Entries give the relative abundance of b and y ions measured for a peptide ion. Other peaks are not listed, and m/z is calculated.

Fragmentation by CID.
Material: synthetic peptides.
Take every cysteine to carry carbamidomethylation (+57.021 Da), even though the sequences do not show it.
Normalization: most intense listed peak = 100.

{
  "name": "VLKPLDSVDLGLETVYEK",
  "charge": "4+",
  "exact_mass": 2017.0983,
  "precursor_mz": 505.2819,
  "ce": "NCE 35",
  "data": [[147.113, 2, "y1"], [171.131, 2, "b3^2"], [213.160, 37, "b2"], [220.113, 1, "y3^2"], [269.647, 1, "y4^2"], [276.155, 9, "y2"], [276.199, 9, "b5^2"], [320.171, 10, "y5^2"], [333.713, 35, "b6^2"], [341.255, 6, "b3"], [377.229, 18, "b7^2"], [384.692, 9, "y6^2"], [426.763, 72, "b8^2"], [438.307, 3, "b4"], [439.219, 36, "y3"], [441.234, 8, "y7^2"], [469.745, 14, "y8^2"], [484.277, 76, "b9^2"], [538.287, 8, "y4"], [551.392, 8, "b5"], [569.329, 100, "b11^2"], [583.801, 5, "y10^2"], [602.656, 4, "y16^3"], [625.871, 18, "b12^2"], [633.335, 9, "y11^2"], [639.335, 20, "y5"], [640.351, 20, "y17^3"], [666.419, 21, "b6"], [690.393, 5, "b13^2"], [734.364, 3, "y13^2"], [753.451, 31, "b7"], [768.377, 16, "y6"], [790.451, 1, "b15^2"], [790.906, 1, "y14^2"], [839.433, 2, "y15^2"], [852.519, 5, "b8"], [871.982, 1, "b16^2"], [881.461, 1, "y7"], [903.480, 1, "y16^2"], [936.504, 1, "b17^2"], [938.483, 1, "y8"], [967.546, 5, "b9"], [1051.567, 1, "y9"], [1137.651, 1, "b11"], [1352.694, 1, "y12"]]
}

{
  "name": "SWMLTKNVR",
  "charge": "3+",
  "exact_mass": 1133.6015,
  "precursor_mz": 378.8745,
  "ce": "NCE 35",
  "data": [[137.597, 1, "y2^2"], [175.119, 1, "y1"], [194.619, 1, "y3^2"], [258.666, 1, "y4^2"], [274.119, 20, "b2"], [274.187, 20, "y2"], [309.190, 4, "y5^2"], [365.732, 10, "y6^2"], [374.197, 1, "b6^2"], [388.230, 4, "y3"], [405.159, 1, "b3"], [431.218, 100, "b7^2"], [431.252, 100, "y7^2"], [516.325, 1, "y4"], [518.243, 1, "b4"], [524.292, 15, "y8^2"], [617.373, 1, "y5"], [619.291, 1, "b5"], [730.457, 1, "y6"], [747.386, 1, "b6"], [861.429, 1, "b7"], [861.497, 1, "y7"]]
}

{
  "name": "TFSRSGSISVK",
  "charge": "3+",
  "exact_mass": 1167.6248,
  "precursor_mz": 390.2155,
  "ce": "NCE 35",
  "data": [[147.113, 1, "y1"], [167.110, 1, "y3^2"], [223.652, 1, "y4^2"], [246.181, 1, "y2"], [246.632, 1, "b4^2"], [249.123, 13, "b2"], [267.168, 1, "y5^2"], [290.148, 1, "b5^2"], [295.679, 1, "y6^2"], [318.659, 1, "b6^2"], [333.213, 2, "y3"], [336.155, 1, "b3"], [362.175, 1, "b7^2"], [417.246, 1, "y8^2"], [418.717, 1, "b8^2"], [446.297, 1, "y4"], [460.762, 100, "y9^2"], [492.257, 1, "b4"], [511.767, 1, "b10^2"], [533.329, 1, "y5"], [534.296, 23, "y10^2"], [579.289, 1, "b5"], [590.351, 1, "y6"], [636.310, 1, "b6"], [677.383, 1, "y7"], [723.342, 1, "b7"], [836.426, 1, "b8"], [923.458, 1, "b9"]]
}

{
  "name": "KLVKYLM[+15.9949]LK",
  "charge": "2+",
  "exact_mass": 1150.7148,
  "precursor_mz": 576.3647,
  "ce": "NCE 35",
  "data": [[242.186, 16, "b2"], [260.197, 12, "y2"], [341.255, 28, "b3"], [342.193, 3, "y5^2"], [373.252, 3, "b6^2"], [406.241, 18, "y6^2"], [407.232, 12, "y3"], [446.770, 6, "b7^2"], [455.775, 18, "y7^2"], [469.350, 29, "b4"], [503.312, 13, "b8^2"], [512.317, 100, "y8^2"], [520.316, 24, "y4"], [632.413, 10, "b5"], [683.380, 67, "y5"], [745.497, 11, "b6"], [811.475, 65, "y6"], [892.532, 21, "b7"], [910.543, 83, "y7"], [1005.617, 37, "b8"], [1023.627, 61, "y8"]]
}

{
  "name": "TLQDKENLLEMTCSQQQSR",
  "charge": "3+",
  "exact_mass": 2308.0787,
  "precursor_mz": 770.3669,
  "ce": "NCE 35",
  "data": [[215.139, 1, "b2"], [262.151, 37, "y2"], [293.663, 2, "b5^2"], [343.198, 9, "b3"], [358.185, 5, "b6^2"], [367.183, 3, "y6^2"], [390.210, 46, "y3"], [415.206, 10, "b7^2"], [447.198, 29, "y7^2"], [458.225, 18, "b4"], [471.748, 21, "b8^2"], [497.722, 27, "y8^2"], [518.268, 61, "y4"], [528.290, 30, "b9^2"], [563.242, 43, "y9^2"], [586.320, 23, "b5"], [592.812, 41, "b10^2"], [627.764, 33, "y10^2"], [646.327, 36, "y5"], [658.332, 55, "b11^2"], [684.306, 46, "y11^2"], [715.362, 40, "b6"], [733.359, 100, "y6"], [740.848, 85, "y12^2"], [829.405, 27, "b7"], [832.387, 51, "b14^2"], [862.391, 4, "y14^2"], [893.389, 78, "y7"], [926.438, 18, "y15^2"], [994.437, 53, "y8"], [1055.573, 56, "b9"], [1067.991, 41, "b18^2"], [1104.523, 5, "y18^2"], [1125.478, 20, "y9"], [1184.616, 33, "b10"], [1254.520, 15, "y10"], [1315.656, 13, "b11"], [1367.604, 6, "y11"], [1416.704, 6, "b12"]]
}

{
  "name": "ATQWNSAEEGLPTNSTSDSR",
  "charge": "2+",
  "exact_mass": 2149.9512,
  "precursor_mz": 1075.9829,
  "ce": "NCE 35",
  "data": [[377.178, 1, "y3"], [464.210, 2, "y4"], [487.230, 1, "b4"], [539.262, 1, "y10^2"], [565.258, 2, "y5"], [567.773, 1, "y11^2"], [601.273, 1, "b5"], [652.290, 5, "y6"], [688.305, 1, "b6"], [732.334, 1, "y14^2"], [759.342, 2, "b7"], [766.333, 3, "y7"], [832.872, 1, "y16^2"], [867.380, 1, "y8"], [888.385, 3, "b8"], [925.911, 3, "y17^2"], [964.433, 100, "y9"], [1017.427, 6, "b9"], [1040.464, 1, "y19^2"], [1134.539, 15, "y11"], [1187.533, 36, "b11"], [1263.581, 8, "y12"], [1284.585, 1, "b12"], [1385.633, 1, "b13"], [1392.624, 6, "y13"], [1463.661, 3, "y14"], [1499.676, 2, "b14"], [1550.693, 3, "y15"], [1586.708, 1, "b15"], [1664.736, 3, "y16"], [1687.756, 1, "b16"], [1774.788, 1, "b17"], [1850.815, 1, "y17"], [1889.815, 1, "b18"], [1976.847, 1, "b19"], [1978.874, 1, "y18"]]
}

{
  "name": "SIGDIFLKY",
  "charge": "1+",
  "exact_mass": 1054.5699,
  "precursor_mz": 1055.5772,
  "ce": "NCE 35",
  "data": [[310.176, 17, "y2"], [373.172, 17, "b4"], [423.260, 64, "y3"], [486.256, 22, "b5"], [570.329, 80, "y4"], [633.324, 83, "b6"], [683.413, 79, "y5"], [746.408, 100, "b7"], [798.440, 6, "y6"], [855.461, 48, "y7"], [874.503, 68, "b8"], [968.545, 3, "y8"]]
}

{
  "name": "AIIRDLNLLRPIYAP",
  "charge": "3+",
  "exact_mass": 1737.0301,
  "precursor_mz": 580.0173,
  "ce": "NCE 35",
  "data": [[185.128, 1, "b2"], [187.108, 2, "y2"], [285.174, 1, "b5^2"], [298.213, 1, "b3"], [350.171, 1, "y3"], [358.708, 1, "y6^2"], [398.737, 1, "b7^2"], [415.250, 1, "y7^2"], [454.314, 1, "b4"], [455.279, 1, "b8^2"], [463.255, 1, "y4"], [471.792, 1, "y8^2"], [511.821, 1, "b9^2"], [560.308, 1, "y5"], [569.341, 1, "b5"], [585.356, 1, "y10^2"], [589.872, 3, "b10^2"], [638.398, 1, "b11^2"], [682.425, 1, "b6"], [694.940, 7, "b12^2"], [716.409, 1, "y6"], [720.920, 1, "y12^2"], [776.472, 42, "b13^2"], [777.462, 8, "y13^2"], [796.468, 1, "b7"], [811.991, 100, "b14^2"], [829.493, 1, "y7"], [909.552, 1, "b8"], [942.577, 1, "y8"], [1022.636, 1, "b9"], [1056.620, 1, "y9"], [1178.737, 1, "b10"]]
}

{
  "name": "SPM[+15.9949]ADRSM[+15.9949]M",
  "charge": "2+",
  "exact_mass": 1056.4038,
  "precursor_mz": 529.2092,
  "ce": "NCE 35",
  "data": [[150.058, 1, "y1"], [185.092, 9, "b2"], [297.094, 13, "y2"], [328.131, 1, "y5^2"], [332.127, 12, "b3"], [381.166, 13, "b7^2"], [384.126, 12, "y3"], [403.165, 18, "b4"], [437.167, 92, "y7^2"], [454.684, 94, "b8^2"], [485.693, 100, "y8^2"], [518.192, 11, "b5"], [540.227, 15, "y4"], [655.254, 31, "y5"], [674.293, 23, "b6"], [726.291, 73, "y6"], [761.325, 20, "b7"], [873.326, 28, "y7"], [908.360, 11, "b8"], [970.379, 1, "y8"]]
}

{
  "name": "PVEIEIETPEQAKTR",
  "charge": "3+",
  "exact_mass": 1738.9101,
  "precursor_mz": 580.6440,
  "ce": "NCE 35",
  "data": [[175.119, 1, "y1"], [197.128, 8, "b2"], [202.634, 1, "y3^2"], [238.153, 1, "y4^2"], [276.167, 1, "y2"], [302.182, 1, "y5^2"], [326.171, 10, "b3"], [366.704, 1, "y6^2"], [404.262, 2, "y3"], [415.230, 16, "y7^2"], [439.255, 6, "b4"], [465.754, 18, "y8^2"], [475.299, 3, "y4"], [530.275, 8, "y9^2"], [568.298, 9, "b5"], [586.817, 2, "y10^2"], [603.357, 4, "y5"], [651.338, 14, "y11^2"], [681.382, 4, "b6"], [707.880, 29, "y12^2"], [732.400, 2, "y6"], [772.402, 100, "y13^2"], [783.406, 1, "b14^2"], [810.424, 5, "b7"], [821.936, 18, "y14^2"], [829.453, 14, "y7"], [911.472, 2, "b8"], [930.500, 4, "y8"], [1059.543, 2, "y9"], [1137.567, 1, "b10"], [1172.627, 1, "y10"], [1265.626, 1, "b11"], [1301.670, 1, "y11"], [1336.663, 1, "b12"], [1414.754, 1, "y12"]]
}